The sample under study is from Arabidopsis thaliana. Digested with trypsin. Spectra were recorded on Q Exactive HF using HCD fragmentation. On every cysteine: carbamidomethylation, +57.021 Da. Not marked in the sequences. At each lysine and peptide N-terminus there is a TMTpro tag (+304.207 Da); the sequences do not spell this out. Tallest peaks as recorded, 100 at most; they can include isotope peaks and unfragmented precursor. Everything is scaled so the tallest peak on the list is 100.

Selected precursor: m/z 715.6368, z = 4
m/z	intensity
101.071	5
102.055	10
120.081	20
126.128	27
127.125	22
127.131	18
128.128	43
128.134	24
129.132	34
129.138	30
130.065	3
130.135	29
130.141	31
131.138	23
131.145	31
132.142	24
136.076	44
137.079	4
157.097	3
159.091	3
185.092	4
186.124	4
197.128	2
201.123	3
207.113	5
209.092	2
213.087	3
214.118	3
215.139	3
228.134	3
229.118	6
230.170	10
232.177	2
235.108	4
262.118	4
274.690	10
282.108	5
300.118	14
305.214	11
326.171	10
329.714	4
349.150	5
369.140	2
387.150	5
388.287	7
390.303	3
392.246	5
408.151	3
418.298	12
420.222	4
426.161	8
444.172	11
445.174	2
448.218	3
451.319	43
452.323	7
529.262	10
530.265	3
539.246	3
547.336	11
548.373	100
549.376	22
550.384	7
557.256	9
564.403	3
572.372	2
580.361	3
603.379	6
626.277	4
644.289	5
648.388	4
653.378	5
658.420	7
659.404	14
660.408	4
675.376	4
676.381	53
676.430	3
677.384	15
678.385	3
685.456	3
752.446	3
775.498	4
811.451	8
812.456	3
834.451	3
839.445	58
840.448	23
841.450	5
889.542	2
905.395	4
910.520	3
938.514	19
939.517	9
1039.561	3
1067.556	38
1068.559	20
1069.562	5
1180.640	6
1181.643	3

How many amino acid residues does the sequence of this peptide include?
Number of residues: 20.

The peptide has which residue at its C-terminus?
Lysine (K).

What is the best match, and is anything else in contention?
1. LEEYVEIPSDSGISFNVQPK - 0.99

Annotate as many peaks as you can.
101.071 = imm(Q), 102.055 = imm(E), 120.081 = imm(F), 126.128 = reporter, 127.125 = reporter, 127.131 = reporter, 128.128 = reporter, 128.134 = reporter, 129.132 = reporter, 129.138 = reporter, 130.135 = reporter, 130.141 = reporter, 131.138 = reporter, 131.145 = reporter, 132.142 = reporter, 136.076 = imm(Y), 137.079 = imm(Y) iso1, 157.097 = internal PS-CO, 185.092 = internal PS, 186.124 = internal NV-CO, 201.123 = internal IS, 207.113 = internal SF-CO, 214.118 = internal NV, 228.134 = internal VQ, 229.118 = internal VE, 235.108 = internal SF, 262.118 = internal FN, 274.690 = y2++, 282.108 = internal PSD-H2O, 300.118 = internal PSD, 305.214 = tag ion, 349.150 = internal SFN, 387.150 = internal PSDS, 390.303 = a1, 418.298 = b1, 444.172 = internal PSDSG, 445.174 = internal PSDSG iso1, 448.218 = internal SFNV, 451.319 = y1, 452.323 = y1 iso1, 547.336 = b2, 548.373 = y2, 549.376 = y2 iso1, 550.384 = y2 iso2, 557.256 = internal PSDSGI, 648.388 = a3, 658.420 = y3-H2O, 659.404 = y3-NH3, 660.408 = y3-NH3 iso1, 676.381 = b3, 676.430 = y3, 677.384 = b3 iso1, 678.385 = b3 iso2, 775.498 = y4, 811.451 = a4, 812.456 = a4 iso1, 839.445 = b4, 840.448 = b4 iso1, 841.450 = b4 iso2, 889.542 = y5, 910.520 = a5, 938.514 = b5, 939.517 = b5 iso1, 1039.561 = a6, 1067.556 = b6, 1068.559 = b6 iso1, 1069.562 = b6 iso2, 1180.640 = b7, 1181.643 = b7 iso1